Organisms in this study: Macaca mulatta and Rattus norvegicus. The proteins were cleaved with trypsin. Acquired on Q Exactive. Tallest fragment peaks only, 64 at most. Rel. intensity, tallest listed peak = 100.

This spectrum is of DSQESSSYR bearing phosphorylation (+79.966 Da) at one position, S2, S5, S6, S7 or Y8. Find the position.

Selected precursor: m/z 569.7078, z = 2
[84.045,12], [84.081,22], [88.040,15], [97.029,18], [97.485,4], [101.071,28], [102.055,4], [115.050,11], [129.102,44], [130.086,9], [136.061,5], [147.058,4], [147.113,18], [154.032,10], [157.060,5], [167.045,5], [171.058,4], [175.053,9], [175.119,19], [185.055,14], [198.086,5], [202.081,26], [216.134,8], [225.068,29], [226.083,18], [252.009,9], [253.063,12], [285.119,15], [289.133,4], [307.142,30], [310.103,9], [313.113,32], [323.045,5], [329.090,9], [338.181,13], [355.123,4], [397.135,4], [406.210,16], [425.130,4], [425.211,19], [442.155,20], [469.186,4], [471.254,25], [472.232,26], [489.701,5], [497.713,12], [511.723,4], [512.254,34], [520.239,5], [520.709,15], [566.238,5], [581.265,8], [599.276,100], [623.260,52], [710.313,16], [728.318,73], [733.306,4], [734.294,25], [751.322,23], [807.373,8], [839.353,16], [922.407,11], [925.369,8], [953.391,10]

The modification is assigned to S2: DS(+79.97)QESSSYR. For y5 at 599.276 and y6 at 728.318, S2 gives a match and placement on S5 gives none. The site that agrees with y5 at 599.276 and y6 at 728.318 is S2 and not S6. S2 accounts for y3 at 425.211, y5 at 599.276 and y6 at 728.318, which S7 cannot do.

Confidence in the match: 99%
Peak assignments:
599.276,y5
728.318,y6
313.113,b3-H3PO4
101.071,Q immonium
442.155,b4-H3PO4
425.211,y3
175.119,y1
710.313,y6-H2O
839.353,y7-NH3
88.040,a1
185.055,b2-H3PO4
338.181,y2
84.045,E-H2O immonium
581.265,y5-H2O
102.055,E immonium